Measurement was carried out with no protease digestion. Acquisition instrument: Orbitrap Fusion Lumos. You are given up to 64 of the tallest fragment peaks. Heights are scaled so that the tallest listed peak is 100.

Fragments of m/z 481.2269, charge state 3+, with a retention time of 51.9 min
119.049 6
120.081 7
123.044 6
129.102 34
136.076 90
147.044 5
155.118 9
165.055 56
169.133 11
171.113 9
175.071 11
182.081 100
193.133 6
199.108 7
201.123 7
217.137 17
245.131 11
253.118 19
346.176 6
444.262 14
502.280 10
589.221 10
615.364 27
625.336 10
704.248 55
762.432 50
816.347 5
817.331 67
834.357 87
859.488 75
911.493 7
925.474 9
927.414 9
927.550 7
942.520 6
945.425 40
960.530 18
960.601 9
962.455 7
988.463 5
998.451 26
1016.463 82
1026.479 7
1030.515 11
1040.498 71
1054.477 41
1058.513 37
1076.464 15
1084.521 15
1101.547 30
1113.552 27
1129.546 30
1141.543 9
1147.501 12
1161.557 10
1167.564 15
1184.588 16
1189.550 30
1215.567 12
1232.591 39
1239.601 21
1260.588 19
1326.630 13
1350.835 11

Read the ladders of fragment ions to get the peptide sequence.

A precursor at m/z 481.2269 with charge 3+ means a neutral mass of 1440.659 Da.

From a start of water plus a proton (19.018), the y ions read from the C-terminal end:
y1 182.081: +163.063 = Y
y2 253.118: +71.037 = A
y? 625.336: +372.218 = an unresolved gap
y? 1239.601: +614.265 = an unresolved gap
y? 1326.630: +87.029 = S
From the end of the y ladder to the whole peptide (MH+): 115.04 = D

b series (read from the N-terminus; start 1.007, a proton):
b? 589.221: +588.214 = an unresolved gap
b? 704.248: +115.027 = D
b? 817.331: +113.083 = L/I
b? 945.425: +128.094 = K
b? 1058.513: +113.088 = L/I
b? 1189.550: +131.037 = M
b? 1260.588: +71.038 = A
How far from the last b ion to MH+ minus water? 163.07 = Y

Joining the ladders at b 589.221 and y 1239.601: 386.15 = an unresolved gap

Sequence with mass gaps: DS<gap 386.15>DLKLMAY. I and L are not distinguished.

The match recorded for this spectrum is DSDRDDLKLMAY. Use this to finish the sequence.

The gap of 386.15 is DRD, calculated 386.155.
Peptide mass: 1440.655 Da (calculated).

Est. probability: 99%
Fragment assignments: 182.081 y1 +Y, 253.118 y2 +A, 625.336 y5 +KLM, 1239.601 y10, 1326.630 y11 +S, 589.221 b5, 704.248 b6 +D, 817.331 b7 +L, 945.425 b8 +K, 1058.513 b9 +L, 1189.550 b10 +M, 1260.588 b11 +A, 927.414 b8-18, 1040.498 b9-18, 175.071 a2, 1030.515 a9, 1161.557 a10, 1232.591 a11, 444.262 int. KLMA, 136.076 imm. Y
Probable co-eluting peptide: TPFIRPVM [z=2] - 199.108 b2, 346.176 b3, 502.280 y4, 615.364 b5, 762.432 y6, 859.488 y7